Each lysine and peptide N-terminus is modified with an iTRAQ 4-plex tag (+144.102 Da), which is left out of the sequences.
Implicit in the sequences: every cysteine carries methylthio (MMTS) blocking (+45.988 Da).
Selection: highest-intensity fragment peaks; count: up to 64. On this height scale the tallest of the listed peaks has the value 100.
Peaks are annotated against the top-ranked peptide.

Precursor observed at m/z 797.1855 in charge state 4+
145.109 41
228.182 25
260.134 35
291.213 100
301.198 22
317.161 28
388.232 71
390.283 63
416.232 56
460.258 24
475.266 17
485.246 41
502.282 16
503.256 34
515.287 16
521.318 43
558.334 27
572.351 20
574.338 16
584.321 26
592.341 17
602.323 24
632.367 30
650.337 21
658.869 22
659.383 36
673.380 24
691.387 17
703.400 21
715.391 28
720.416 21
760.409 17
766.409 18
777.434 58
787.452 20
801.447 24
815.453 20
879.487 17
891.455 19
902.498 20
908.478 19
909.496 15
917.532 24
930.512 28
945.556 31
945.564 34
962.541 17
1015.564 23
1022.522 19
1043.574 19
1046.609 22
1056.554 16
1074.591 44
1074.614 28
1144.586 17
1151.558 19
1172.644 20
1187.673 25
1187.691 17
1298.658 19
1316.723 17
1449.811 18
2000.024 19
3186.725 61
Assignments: 291.213 is y1; 390.283 is y2; 521.318 is y3; 720.416 is y5; 777.434 is y6; 908.478 is y7; 1022.522 is y8; 1151.558 is y9; 1298.658 is y10; 1056.554 is y16 2+; 260.134 is b1; 317.161 is b2; 416.232 is b3; 503.256 is b4; 602.323 is b5; 945.564 is b7; 1074.614 is b8; 1187.691 is b9; 1316.723 is b10; 658.869 is b10 2+; 632.367 is y4-NH3; 703.400 is y5-NH3; 760.409 is y6-NH3; 891.455 is y7-NH3; 485.246 is b4-H2O; 584.321 is b5-H2O; 388.232 is a3; 1046.609 is a8; 572.351 is internal-VAKE; 145.109 is intact tag
Proposed peptide: DGVSVAKEIELADKFENMGAQMVK [0.99]
Modifications: only the fixed ones
Monoisotopic mass: 3184.6959 Da
Precursor mass error: +5.3 ppm
Protein: Chaperonin GroEL (groEL, B5EN19)
Protein positions: 52-75
Taxon: Acidithiobacillus ferrooxidans
Residues whose order the peaks leave open: A6-K7, L11-K14, A20-Q21

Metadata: Source organism: Acidithiobacillus ferrooxidans ATCC 53993. The peptides result from digestion with trypsin. Source instrument: TripleTOF 5600.